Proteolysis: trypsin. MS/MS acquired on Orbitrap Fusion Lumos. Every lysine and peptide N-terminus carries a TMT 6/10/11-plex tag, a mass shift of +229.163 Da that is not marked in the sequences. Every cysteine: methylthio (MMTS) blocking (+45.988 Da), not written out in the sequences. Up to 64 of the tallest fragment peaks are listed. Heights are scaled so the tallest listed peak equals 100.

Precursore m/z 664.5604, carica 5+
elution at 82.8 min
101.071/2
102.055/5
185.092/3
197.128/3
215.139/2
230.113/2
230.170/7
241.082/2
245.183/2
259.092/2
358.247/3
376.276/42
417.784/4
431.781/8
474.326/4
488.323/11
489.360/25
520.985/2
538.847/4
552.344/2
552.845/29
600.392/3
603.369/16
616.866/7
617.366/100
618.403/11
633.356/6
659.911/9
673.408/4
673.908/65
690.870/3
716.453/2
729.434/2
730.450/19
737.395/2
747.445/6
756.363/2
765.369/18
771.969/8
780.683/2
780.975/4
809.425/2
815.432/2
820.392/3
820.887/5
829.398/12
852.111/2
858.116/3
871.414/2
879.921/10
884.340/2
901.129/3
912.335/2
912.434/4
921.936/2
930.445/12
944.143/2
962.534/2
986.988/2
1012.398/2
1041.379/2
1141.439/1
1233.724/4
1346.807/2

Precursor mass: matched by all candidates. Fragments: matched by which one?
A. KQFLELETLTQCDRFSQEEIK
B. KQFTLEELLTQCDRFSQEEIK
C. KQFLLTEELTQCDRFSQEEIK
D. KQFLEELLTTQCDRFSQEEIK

D
Matched ions (b and y): 24 for A, 21 for B, 21 for C and 28 for D.

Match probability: 99%
Annotated peaks:
ion	m/z
immonium Q	101.071
immonium E	102.055
internal LT-H2O	197.128
internal LT	215.139
internal TQ	230.113
tag ion	230.170
internal EE-H2O	241.082
y(2)^2	245.183
internal EE	259.092
b(2)^2	358.247
y(1)	376.276
b(3)^2	431.781
b(4)^2	488.323
y(2)	489.360
b(5)^2	552.845
y(3)-H2O	600.392
b(6)^2	617.366
y(3)	618.403
y(8)^2	633.356
b(7)^2	673.908
y(9)^2	690.870
y(4)-H2O	729.434
b(8)^2	730.450
b(14)^3	737.395
y(4)	747.445
y(10)-H2O^2	756.363
y(10)^2	765.369
b(9)-H2O^2	771.969
b(9)^2	780.975
b(16)^3	815.432
y(11)-H2O^2	820.392
y(11)-NH3^2	820.887
y(11)^2	829.398
b(17)^3	858.116
y(12)-NH3^2	871.414
y(12)^2	879.921
b(18)^3	901.129
y(13)-NH3^2	921.936
y(13)^2	930.445
b(19)^3	944.143
y(6)	962.534
y(14)^2	986.988
b(6)	1233.724
b(7)	1346.807